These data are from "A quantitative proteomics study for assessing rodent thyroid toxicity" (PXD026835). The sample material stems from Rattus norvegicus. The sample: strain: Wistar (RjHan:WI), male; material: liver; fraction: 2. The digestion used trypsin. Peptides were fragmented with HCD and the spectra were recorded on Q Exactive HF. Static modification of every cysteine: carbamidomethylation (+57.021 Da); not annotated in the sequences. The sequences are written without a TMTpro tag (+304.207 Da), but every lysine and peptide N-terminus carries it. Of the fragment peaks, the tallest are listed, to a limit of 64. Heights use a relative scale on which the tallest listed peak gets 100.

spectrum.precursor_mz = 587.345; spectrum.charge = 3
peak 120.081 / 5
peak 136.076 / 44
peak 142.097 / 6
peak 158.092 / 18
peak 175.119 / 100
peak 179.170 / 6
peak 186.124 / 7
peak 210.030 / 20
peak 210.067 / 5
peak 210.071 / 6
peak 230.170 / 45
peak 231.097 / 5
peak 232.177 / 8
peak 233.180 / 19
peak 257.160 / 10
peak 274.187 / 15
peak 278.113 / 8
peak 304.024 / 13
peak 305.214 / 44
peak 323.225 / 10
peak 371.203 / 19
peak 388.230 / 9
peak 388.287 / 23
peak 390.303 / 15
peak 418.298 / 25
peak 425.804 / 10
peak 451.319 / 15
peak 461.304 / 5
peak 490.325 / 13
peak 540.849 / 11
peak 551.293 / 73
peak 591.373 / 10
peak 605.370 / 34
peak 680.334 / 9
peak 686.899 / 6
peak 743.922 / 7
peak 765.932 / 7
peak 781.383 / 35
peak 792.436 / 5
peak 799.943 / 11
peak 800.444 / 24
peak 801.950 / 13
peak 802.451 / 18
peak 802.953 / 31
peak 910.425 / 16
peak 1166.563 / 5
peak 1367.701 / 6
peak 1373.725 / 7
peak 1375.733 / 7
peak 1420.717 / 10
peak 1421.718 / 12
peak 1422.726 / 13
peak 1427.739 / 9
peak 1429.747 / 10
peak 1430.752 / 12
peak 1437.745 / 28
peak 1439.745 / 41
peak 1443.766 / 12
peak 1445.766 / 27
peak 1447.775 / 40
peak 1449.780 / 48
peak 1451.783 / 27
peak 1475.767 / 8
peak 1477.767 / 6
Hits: {"LKETEYNVR": "99%"}
Modified residues: only the fixed ones | Matched intensity: 46% | Bonds covered: 8 of 8 | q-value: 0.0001 | Source protein: Arginase-1 (Arg1, P07824) | Residues the ladder does not order: none
Peak identities: y1 at 175.119 | y2 at 274.187 | y3 at 388.230 | y4 at 551.293 | y5 at 680.334 | y6 at 781.383 | y7 at 910.425 | b1 at 418.298 | b2²⁺ at 425.804 | b3²⁺ at 490.325 | b4²⁺ at 540.849 | b5²⁺ at 605.370 | b6²⁺ at 686.899 | b7²⁺ at 743.922 | y1-NH3 at 158.092 | y2-NH3 at 257.160 | y3-NH3 at 371.203 | a1 at 390.303 | int ET at 231.097 | int YN at 278.113 | int KETE at 792.436 | imm(Y) at 136.076 | whole tag at 305.214